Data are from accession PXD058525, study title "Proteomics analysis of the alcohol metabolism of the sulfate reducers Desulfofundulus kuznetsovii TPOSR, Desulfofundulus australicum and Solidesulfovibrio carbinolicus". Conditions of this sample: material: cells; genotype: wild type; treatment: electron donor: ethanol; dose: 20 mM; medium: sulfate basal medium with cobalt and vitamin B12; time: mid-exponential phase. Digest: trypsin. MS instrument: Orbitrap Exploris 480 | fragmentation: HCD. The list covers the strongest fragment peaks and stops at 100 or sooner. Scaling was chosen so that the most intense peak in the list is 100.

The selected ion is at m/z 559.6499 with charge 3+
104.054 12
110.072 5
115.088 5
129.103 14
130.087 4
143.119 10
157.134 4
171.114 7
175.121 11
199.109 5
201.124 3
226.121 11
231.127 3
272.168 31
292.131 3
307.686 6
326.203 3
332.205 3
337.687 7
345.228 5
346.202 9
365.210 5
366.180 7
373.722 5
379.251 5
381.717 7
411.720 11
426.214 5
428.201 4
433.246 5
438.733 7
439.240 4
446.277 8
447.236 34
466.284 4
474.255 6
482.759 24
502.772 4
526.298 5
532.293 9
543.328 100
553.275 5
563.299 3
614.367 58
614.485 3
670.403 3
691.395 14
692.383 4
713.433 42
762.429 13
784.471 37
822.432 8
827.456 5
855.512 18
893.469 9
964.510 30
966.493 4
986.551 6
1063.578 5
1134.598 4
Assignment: KHLSPQMAAVAPTVAR
Estimated probability: 0.99
Lower-ranked matches: none
Error: +5.2 ppm
Bond coverage: 11 of 15
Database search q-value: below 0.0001
Source protein: Colanic acid biosynthesis glycosyltransferase WcaL (C3Y92_00415, A0A4P6HGA9)
Residues: 46-61
Order taken from the database: K1-L3, P5-Q6, V14-A15
Explained peaks: y5 at 543.328, y6 at 614.367, y7 at 713.433, y8 at 784.471, b8²⁺ at 447.236, y5²⁺ at 272.168, b9 at 964.510, b9²⁺ at 482.759, y9 at 855.512, b6 at 691.395, imm(M) at 104.054, b7²⁺ at 411.720, PQ internal at 226.121, y1 at 175.121, AV-CO internal at 143.119, b10²⁺ at 532.293, b8 at 893.469, b6²⁺ at 346.202, y4 at 446.277, b7 at 822.432, b6-NH3²⁺ at 337.687, b8-NH3²⁺ at 438.733, AV internal at 171.114, y6²⁺ at 307.686, y10 at 986.551, b10 at 1063.578, PT internal at 199.109, y3 at 345.228, y5-NH3 at 526.298, imm(H) at 110.072, b3 at 379.251, b4 at 466.284, PQMA internal at 428.201, LS internal at 201.124